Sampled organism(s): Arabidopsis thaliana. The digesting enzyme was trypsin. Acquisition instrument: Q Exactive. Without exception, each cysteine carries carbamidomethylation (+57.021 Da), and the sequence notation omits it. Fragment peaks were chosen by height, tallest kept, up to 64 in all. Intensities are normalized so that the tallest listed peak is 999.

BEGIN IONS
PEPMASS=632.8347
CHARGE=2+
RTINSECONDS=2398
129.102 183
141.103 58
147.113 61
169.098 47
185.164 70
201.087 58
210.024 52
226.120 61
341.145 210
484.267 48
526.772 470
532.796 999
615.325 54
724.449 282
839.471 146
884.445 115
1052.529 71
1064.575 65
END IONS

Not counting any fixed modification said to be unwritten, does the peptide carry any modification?
No modification to report.

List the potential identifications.
AEPQDPIRNPK
Conf.: very high
Not ruled out: -

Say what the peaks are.
y1 at 147.11, y6 at 724.45, y7 at 839.47, y8^2 at 484.27, y9 at 1064.58, y9^2 at 532.80, b2 at 201.09, y1-H2O at 129.10, PQ internal at 226.12, PQD internal at 341.15